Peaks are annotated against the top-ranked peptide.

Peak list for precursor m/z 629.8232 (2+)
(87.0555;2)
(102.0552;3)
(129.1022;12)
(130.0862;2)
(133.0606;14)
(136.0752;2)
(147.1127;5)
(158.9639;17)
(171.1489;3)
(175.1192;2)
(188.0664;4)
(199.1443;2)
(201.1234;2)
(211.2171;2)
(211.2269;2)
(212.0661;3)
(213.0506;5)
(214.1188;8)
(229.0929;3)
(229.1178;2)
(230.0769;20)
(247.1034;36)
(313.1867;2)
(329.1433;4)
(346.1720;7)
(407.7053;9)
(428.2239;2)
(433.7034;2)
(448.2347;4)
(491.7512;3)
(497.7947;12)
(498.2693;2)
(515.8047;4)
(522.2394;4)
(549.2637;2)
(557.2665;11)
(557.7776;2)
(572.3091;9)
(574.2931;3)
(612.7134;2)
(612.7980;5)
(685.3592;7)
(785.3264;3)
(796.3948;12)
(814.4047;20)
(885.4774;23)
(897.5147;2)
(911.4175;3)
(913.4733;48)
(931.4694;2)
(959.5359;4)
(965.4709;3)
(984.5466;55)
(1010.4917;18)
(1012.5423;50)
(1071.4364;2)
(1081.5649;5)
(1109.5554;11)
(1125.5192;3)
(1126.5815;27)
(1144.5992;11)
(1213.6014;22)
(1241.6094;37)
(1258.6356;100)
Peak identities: imm(N) = 87.06, imm(E) = 102.06, y1 = 133.06, internal VV-CO = 171.15, internal VV = 199.14, internal VE-CO = 201.12, internal VN = 214.12, y2-H2O = 229.09, internal VE = 229.12, y2-NH3 = 230.08, y2 = 247.10, internal VVN = 313.19, y3-NH3 = 329.14, y3 = 346.17, b7++ = 407.71, b4 = 428.22, b8-H2O++ = 448.23, b5 = 557.27, y10++ = 572.31, b6 = 685.36, b7-H2O = 796.39, b7 = 814.40, a8 = 885.48, b8 = 913.47, a9 = 984.55, b9 = 1012.54, b10-NH3 = 1109.56, b10 = 1126.58, precursor = 1258.64
Peptide call: DGRVEKEVVNN
Confidence: 99%
Formula: C51H87N17O20 | Monoisotopic mass: 1257.6313 Da | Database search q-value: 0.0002 | From protein: ABC efflux transporter, ATP-binding protein (NVIE_028580, A0A060HVQ3) | Location: 237-247 | Taxon: Nitrososphaera viennensis | Measured neutral mass: 1257.632 Da | Residues the ladder does not order: G2-V4

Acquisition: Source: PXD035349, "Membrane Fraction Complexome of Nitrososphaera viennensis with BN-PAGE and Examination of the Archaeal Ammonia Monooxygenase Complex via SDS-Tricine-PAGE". Source organism: Nitrososphaera viennensis EN76. Conditions of this sample: strain: EN76; material: membrane fraction; medium: freshwater medium with ammonium chloride and pyruvate; setting: continuous bioreactor culture; extract: n-dodecyl-beta-D-maltoside solubilised membrane proteins, gel bands. The protease used was trypsin. Data acquired on Q Exactive HF. Fragments with a clear isotope pattern were recalculated as singly charged ions.